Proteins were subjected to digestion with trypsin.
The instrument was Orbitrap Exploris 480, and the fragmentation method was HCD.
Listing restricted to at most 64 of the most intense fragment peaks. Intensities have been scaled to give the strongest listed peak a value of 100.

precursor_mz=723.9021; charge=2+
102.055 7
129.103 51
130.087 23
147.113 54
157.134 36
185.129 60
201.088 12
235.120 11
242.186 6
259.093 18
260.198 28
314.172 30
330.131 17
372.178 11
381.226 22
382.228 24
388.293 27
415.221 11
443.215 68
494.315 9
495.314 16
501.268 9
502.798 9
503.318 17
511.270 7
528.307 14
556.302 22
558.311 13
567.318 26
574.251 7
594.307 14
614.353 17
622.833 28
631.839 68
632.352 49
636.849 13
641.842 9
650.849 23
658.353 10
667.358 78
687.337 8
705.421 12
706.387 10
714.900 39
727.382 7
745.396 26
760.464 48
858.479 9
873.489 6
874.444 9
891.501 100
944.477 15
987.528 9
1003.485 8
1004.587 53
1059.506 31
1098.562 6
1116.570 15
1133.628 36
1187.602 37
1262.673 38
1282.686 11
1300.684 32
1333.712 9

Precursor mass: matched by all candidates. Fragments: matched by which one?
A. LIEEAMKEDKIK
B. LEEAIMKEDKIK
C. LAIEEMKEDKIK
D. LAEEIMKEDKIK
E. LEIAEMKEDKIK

Best fit: D

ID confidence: near certain
Annotated peaks:
m/z 102.055: imm E
m/z 129.103: y1-18
m/z 130.087: y1-17
m/z 147.113: y1
m/z 157.134: a2
m/z 185.129: b2
m/z 201.088: internal AE
m/z 242.186: y2-18
m/z 259.093: internal EE
m/z 260.198: y2
m/z 314.172: b3
m/z 330.131: internal AEE
m/z 372.178: internal EEI
m/z 388.293: y3
m/z 415.221: a4
m/z 443.215: b4
m/z 501.268: internal KEDK
m/z 502.798: y8^2+
m/z 503.318: y4
m/z 528.307: a5
m/z 556.302: b5
m/z 558.311: y9-18^2+
m/z 567.318: y9^2+
m/z 594.307: b10^2+
m/z 614.353: y5-18
m/z 622.833: y10-18^2+
m/z 631.839: y10^2+
m/z 641.842: b11-18^2+
m/z 650.849: b11^2+
m/z 658.353: y11-18^2+
m/z 667.358: y11^2+
m/z 687.337: b6
m/z 714.900: p-18^2+
m/z 760.464: y6
m/z 873.489: y7-18
m/z 891.501: y7
m/z 944.477: b8
m/z 1004.587: y8
m/z 1059.506: b9
m/z 1133.628: y9
m/z 1187.602: b10
m/z 1262.673: y10
m/z 1282.686: b11-18
m/z 1300.684: b11
m/z 1333.712: y11